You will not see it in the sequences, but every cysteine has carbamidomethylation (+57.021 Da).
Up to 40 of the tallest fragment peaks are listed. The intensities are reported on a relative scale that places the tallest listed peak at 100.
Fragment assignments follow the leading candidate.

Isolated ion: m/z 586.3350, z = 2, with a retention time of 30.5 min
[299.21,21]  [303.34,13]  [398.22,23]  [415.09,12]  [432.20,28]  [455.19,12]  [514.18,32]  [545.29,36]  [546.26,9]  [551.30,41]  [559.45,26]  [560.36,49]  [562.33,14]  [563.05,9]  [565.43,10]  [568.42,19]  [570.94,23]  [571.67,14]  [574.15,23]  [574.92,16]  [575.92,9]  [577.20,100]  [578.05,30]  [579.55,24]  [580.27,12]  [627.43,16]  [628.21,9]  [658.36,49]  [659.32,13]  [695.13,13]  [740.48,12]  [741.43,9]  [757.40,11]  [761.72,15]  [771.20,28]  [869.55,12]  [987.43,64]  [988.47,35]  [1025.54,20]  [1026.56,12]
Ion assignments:
- 415.09: b4
- 432.20: y4
- 514.18: b5
- 545.29: y5
- 546.26: y5 iso1
- 577.20: p-H2O++
- 627.43: b6
- 658.36: y6
- 659.32: y6 iso1
- 740.48: b7 or y7-NH3
- 757.40: y7
- 869.55: b8
- 987.43: y9
- 988.47: y9 iso1
- 1025.54: b10
- 1026.56: b10 iso1
Top candidate: LADDVLLQ[+0.9840]GVK
P(correct): 0.99
Calculated monoisotopic mass: 1170.6496 Da | Explained intensity: 50% | Bond coverage: 7 of 10

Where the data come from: Sample species: Eubacterium limosum. Recorded for this sample: strain: ATCC 8486; genome: CP019962.1; material: cells; treatment: gamma-butyrobetaine as growth substrate; dose: 50 mM; medium: defined anaerobic low salt medium. The peptides result from digestion with trypsin. Which instrument? Orbitrap Fusion. Fragment tolerance: 0.5 m/z.